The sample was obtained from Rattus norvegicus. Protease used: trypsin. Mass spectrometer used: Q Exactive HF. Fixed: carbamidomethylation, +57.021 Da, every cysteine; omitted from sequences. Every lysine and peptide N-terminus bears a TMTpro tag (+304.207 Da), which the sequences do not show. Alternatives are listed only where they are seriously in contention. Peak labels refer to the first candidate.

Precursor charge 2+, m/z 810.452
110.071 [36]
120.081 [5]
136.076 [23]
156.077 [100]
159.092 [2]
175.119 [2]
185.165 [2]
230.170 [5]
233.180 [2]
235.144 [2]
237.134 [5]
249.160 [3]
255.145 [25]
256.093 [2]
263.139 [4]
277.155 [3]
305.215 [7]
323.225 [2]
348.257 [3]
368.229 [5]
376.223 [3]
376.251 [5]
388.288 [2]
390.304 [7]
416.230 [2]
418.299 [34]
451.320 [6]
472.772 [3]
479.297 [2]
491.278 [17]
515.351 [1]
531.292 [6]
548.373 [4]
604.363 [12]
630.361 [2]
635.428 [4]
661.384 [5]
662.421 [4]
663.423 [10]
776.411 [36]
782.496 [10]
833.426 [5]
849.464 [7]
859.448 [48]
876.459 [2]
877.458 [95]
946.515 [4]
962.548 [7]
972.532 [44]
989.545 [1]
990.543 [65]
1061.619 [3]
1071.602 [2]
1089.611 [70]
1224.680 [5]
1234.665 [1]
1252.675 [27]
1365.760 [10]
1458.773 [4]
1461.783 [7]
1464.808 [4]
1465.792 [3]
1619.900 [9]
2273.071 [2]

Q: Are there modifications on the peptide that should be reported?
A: Modifications to report: none.

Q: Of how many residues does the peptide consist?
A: 12 amino acid residues.

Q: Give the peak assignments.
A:
imm. H: 110.071
imm. Y: 136.076
y1: 156.077
int VY-28: 235.144
y2-18: 237.134
int YL-28: 249.160
y2: 255.145
int VY: 263.139
int YL: 277.155
tag ion: 305.215
a1: 348.257
y3: 368.229
int IVY: 376.223
b1: 376.251
b2: 491.278
y4: 531.292
b3: 604.363
y5: 630.361
b4: 661.384
b5: 776.411
a6: 849.464
b6-18: 859.448
b6: 877.458
a7: 962.548
b7-18: 972.532
b7: 990.543
a8: 1061.619
b8-18: 1071.602
b8: 1089.611
a9: 1224.680
b9-18: 1234.665
b9: 1252.675
b10: 1365.760
p: 1619.900

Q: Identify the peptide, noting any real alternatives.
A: ADIGDTIVYLVH - very high, 99%